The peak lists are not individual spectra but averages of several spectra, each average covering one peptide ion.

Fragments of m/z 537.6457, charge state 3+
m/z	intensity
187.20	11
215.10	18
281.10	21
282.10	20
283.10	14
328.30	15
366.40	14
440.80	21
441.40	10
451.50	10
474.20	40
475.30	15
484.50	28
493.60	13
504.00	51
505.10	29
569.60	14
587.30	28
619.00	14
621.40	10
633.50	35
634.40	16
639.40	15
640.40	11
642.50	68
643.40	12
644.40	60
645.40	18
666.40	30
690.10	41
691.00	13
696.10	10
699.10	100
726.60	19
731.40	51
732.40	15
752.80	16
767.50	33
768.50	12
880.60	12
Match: TLLPTIAGLSGLNNAR
Chance of being right: 0.99
Next best: n/a
PTMs: none; Explained intensity: 71%; Bonds covered: 9 of 15; From protein: Inner membrane protein YqjA (yqjA, P0AA63); Order taken from the database: T1-L2, P4-I6, N13-R16
Peak assignments:
- 474.20: y4
- 587.30: y5
- 644.40: y6
- 731.40: y7
- 366.40: y7 2+
- 451.50: y9 2+
- 642.50: y13 2+
- 699.10: y14 2+
- 215.10: b2
- 328.30: b3
- 639.40: b6
- 767.50: b8
- 880.60: b9
- 440.80: b9 2+
- 484.50: b10 2+
- 569.60: b12 2+
- 633.50: y13-H2O 2+
- 621.40: b6-H2O
- 504.00: b11-H2O 2+
- 187.20: a2
- 475.30: y4 iso1
- 645.40: y6 iso1
- 732.40: y7 iso1
- 768.50: b8 iso1

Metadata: Derived from Escherichia coli. Tandem mass spectra were obtained by CID. Expect fragment mass errors of up to 0.5 m/z.